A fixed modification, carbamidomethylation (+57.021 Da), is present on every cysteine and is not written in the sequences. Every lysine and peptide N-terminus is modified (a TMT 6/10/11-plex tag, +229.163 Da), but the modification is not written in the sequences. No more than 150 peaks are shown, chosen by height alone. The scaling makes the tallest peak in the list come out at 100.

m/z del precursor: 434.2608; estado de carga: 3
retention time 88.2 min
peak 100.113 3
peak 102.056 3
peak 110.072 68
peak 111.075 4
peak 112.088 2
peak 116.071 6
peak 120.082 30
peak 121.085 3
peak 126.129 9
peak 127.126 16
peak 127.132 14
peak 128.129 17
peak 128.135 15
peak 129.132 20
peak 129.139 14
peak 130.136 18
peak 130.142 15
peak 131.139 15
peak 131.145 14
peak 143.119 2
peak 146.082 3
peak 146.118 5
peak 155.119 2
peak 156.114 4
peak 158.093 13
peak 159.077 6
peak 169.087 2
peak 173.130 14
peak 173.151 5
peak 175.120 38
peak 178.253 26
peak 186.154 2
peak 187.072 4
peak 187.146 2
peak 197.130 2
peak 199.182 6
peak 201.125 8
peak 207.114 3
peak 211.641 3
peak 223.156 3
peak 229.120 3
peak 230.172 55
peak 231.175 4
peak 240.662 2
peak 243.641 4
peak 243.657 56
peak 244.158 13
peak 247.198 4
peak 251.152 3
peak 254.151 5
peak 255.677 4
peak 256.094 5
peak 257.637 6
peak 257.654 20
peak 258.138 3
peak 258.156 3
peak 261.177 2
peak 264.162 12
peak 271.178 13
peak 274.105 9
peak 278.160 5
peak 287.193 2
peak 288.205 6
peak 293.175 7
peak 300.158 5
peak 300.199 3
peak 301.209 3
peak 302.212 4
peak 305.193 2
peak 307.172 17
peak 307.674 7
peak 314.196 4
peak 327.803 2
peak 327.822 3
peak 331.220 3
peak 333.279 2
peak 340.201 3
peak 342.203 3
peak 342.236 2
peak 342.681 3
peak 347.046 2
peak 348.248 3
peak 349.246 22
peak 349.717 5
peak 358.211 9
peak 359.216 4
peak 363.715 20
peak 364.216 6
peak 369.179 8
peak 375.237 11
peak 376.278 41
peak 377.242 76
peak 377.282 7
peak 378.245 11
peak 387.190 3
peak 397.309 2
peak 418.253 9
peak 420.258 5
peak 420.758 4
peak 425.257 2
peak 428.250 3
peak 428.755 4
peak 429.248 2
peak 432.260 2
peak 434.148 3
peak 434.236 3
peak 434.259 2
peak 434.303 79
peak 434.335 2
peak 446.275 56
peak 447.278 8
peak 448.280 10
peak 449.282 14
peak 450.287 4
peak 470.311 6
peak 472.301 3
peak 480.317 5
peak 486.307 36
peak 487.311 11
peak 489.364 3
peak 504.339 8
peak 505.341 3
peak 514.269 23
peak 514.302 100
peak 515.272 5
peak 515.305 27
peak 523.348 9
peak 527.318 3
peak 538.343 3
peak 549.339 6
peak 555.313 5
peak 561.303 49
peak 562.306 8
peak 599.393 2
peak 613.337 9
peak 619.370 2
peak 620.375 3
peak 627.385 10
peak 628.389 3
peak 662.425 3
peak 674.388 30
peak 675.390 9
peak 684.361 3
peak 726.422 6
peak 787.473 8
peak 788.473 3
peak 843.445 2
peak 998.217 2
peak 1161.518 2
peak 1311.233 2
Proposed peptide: FHLLDASIR
Confidence: 99%
Molecular formula: C57[13C]4H98N15[15N]O15 | Bond coverage: 8 of 8 | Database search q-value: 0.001 | Protein: Nicotinate-nucleotide--dimethylbenzimidazole phosphoribosyltransferase (cobT, B8G2F3) | Organism: Desulfitobacterium hafniense | Neutral mass: 1299.761 Da | Specificity: one end was not made by the enzyme
Interpreted peaks:
| m/z | ion |
|---|---|
| 175.120 | y1 |
| 288.205 | y2 |
| 375.237 | y3 |
| 446.275 | y4 |
| 561.303 | y5 |
| 674.388 | y6 |
| 787.473 | y7 |
| 377.242 | b1 |
| 514.302 | b2 |
| 257.654 | b2(2+) |
| 627.385 | b3 |
| 314.196 | b3(2+) |
| 428.250 | b5(2+) |
| 158.093 | y1-NH3 |
| 271.178 | y2-NH3 |
| 358.211 | y3-NH3 |
| 429.248 | y4-NH3 |
| 305.193 | b3-H2O(2+) |
| 349.246 | a1 |
| 486.307 | a2 |
| 599.393 | a3 |
| 434.259 | p(3+) |
| 159.077 | AS internal |
| 173.130 | SI-CO internal |
| 187.072 | DA internal |
| 201.125 | SI internal |
| 223.156 | HL-CO internal |
| 229.120 | LD internal |
| 251.152 | HL internal |
| 256.094 | DAS-H2O internal |
| 274.105 | DAS internal |
| 300.158 | LDA internal |
| 342.203 | LLD internal |
| 387.190 | LDAS internal |
| 110.072 | imm(H) |
| 112.088 | imm(R-NH3) |
| 120.082 | imm(F) |
| 230.172 | cleaved tag |
| 126.129 | reporter ion |
| 127.126 | reporter ion |
| 127.132 | reporter ion |
| 128.129 | reporter ion |
| 128.135 | reporter ion |
| 129.132 | reporter ion |
| 129.139 | reporter ion |
| 130.136 | reporter ion |
| 130.142 | reporter ion |
| 131.139 | reporter ion |
| 131.145 | reporter ion |
| 111.075 | imm(H)+i |
| 121.085 | imm(F)+i |
| 231.175 | cleaved tag+i |
| 258.156 | b2(2+)+i |
| 359.216 | y3-NH3+i |
| 378.245 | b1+i |
| 447.278 | y4+i |
| 487.311 | a2+i |
| 515.305 | b2+i |
| 562.306 | y5+i |
| 628.389 | b3+i |
| 675.390 | y6+i |
| 788.473 | y7+i |

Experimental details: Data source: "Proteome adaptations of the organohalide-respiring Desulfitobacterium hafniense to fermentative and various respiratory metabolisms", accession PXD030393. The sample is from Desulfitobacterium hafniense DCB-2. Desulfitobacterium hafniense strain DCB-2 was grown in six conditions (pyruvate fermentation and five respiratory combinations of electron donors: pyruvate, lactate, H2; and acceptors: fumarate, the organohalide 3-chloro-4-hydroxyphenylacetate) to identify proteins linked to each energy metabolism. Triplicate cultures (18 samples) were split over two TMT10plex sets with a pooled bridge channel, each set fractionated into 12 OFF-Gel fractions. The sample: strain: DCB-2; material: cells; extract: OFF-Gel peptide fraction; fraction: 09. The digestion used trypsin. The measurements used Orbitrap Fusion Lumos as the mass spectrometer and HCD for fragmentation.